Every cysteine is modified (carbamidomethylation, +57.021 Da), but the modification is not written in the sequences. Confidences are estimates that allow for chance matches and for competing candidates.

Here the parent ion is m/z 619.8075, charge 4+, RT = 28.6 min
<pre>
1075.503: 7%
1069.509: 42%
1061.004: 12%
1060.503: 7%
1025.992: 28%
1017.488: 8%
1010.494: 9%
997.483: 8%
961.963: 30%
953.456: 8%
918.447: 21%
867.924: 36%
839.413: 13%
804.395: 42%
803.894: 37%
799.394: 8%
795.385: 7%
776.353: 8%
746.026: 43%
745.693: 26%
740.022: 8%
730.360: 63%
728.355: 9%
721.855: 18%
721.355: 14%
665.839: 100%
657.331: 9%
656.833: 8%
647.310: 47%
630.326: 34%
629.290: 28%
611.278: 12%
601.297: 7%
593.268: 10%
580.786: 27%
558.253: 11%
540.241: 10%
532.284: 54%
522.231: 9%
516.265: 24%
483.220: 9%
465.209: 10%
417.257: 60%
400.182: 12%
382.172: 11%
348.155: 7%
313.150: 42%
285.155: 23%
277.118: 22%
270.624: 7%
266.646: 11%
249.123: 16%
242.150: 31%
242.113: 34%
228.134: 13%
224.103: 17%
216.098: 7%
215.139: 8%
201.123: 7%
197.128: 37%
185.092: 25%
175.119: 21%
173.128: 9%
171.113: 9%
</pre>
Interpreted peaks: 175.119 = y1; 417.257 = y3; 532.284 = y4; 266.646 = y4++; 647.310 = y5; 918.447 = y7; 516.265 = y8++; 580.786 = y9++; 630.326 = y10++; 665.839 = y11++; 730.360 = y12++; 803.894 = y13++; 839.413 = y14++; 867.924 = y15++; 961.963 = y17++; 997.483 = y18++; 1025.992 = y19++; 1069.509 = y20++; 745.693 = y21+++; 242.150 = b3; 799.394 = b10; 656.833 = y11-H2O++; 657.331 = y11-NH3++; 721.355 = y12-H2O++; 795.385 = y13-NH3++; 953.456 = y17-NH3++; 1060.503 = y20-H2O++; 1061.004 = y20-NH3++; 171.113 = internal AV; 185.092 = internal PS; 197.128 = internal VP; 216.098 = internal SGA; 224.103 = internal PSG-H2O; 242.113 = internal PSG; 249.123 = internal FE-CO; 277.118 = internal FE; 313.150 = internal PSGA; 348.155 = internal AFE; 400.182 = internal PSGAS; 721.855 = y12-H2O++ isotope; 746.026 = y21+++ isotope; 804.395 = y13++ isotope
Hits:
#1 AAVPSGASTGAFEAVELRDN(+0.98)DKNR, 95%
Modifications: deamidation on N20; Formula: C103H166N32O39; Calculated monoisotopic mass: 2475.1990 Da; Intensity explained: 83%; Bond coverage: 18 of 23; From protein: Enolase (eno, A3DBQ5); Position in protein: 38-61; Residues the ladder does not order: A1-V3, S8-T9, R18-D19, K22-N23

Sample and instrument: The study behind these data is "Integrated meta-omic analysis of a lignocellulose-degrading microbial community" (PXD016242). Cells separated from substrate by centrifugation, bead-beating lysis, SDS-PAGE with each lane cut into 16 slices, in-gel trypsin digestion, C18 desalting; nanoLC-MS/MS on Q Exactive, 90 min gradient, data-dependent top-10, label-free quantification. Sample details: organism: SEM1b microbial consortium (Ruminiclostridium thermocellum, Coprothermobacter proteolyticus, Methanothermobacter thermautotrophicus and others); material: cells from culture; medium: spruce cellulose medium; time: 23 h. The digestion used trypsin. Acquisition: HCD on Q Exactive.